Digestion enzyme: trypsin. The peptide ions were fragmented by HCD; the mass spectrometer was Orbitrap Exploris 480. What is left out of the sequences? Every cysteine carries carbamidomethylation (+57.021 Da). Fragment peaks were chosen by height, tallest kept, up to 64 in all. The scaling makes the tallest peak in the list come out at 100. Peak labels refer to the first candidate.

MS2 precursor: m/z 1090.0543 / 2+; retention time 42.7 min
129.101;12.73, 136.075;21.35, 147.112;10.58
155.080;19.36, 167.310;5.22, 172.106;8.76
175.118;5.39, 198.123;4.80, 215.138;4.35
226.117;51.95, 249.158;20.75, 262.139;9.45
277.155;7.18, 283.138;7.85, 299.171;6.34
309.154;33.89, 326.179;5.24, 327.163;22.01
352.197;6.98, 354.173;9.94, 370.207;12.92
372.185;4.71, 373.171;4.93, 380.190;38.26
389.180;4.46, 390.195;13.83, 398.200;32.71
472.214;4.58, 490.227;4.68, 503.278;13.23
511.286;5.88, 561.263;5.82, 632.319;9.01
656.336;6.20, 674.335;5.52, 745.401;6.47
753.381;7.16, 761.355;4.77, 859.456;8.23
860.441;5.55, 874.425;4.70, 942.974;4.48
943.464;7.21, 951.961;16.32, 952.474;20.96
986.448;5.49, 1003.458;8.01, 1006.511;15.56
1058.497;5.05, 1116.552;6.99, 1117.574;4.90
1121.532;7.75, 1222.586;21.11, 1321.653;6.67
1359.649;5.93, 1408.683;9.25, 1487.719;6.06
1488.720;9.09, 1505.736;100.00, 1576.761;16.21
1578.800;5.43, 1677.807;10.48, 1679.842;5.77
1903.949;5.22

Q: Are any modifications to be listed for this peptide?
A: No modification to report.

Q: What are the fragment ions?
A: 129.101 is y1-H2O; 136.075 is immonium Y; 147.112 is y1; 155.080 is int. PG; 226.117 is int. PGA; 249.158 is a2; 262.139 is y2; 277.155 is b2; 327.163 is int. PGAT; 372.185 is y3-H2O; 373.171 is y3-NH3; 389.180 is int. YPGA; 390.195 is y3; 398.200 is int. PGATA; 490.227 is int. DFNL; 503.278 is y4; 632.319 is y5; 656.336 is b7-H2O; 674.335 is b7; 745.401 is y6; 753.381 is y13^2+; 859.456 is y7; 942.974 is y18-H2O^2+; 943.464 is y18-NH3^2+; 951.961 is y18^2+; 1006.511 is y8; 1121.532 is y9; 1222.586 is y10; 1321.653 is y11; 1408.683 is y12; 1487.719 is y13-H2O; 1488.720 is y13-NH3; 1505.736 is y13; 1576.761 is y14; 1677.807 is y15

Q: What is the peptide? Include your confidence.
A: IYPGATAPSVTDFNLEIQDK
Assignment confidence: 99%

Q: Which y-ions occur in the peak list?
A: y1, y2, y3, y4, y5, y6, y7, y8, y9, y10, y11, y12, y13, y14, y15 and y18.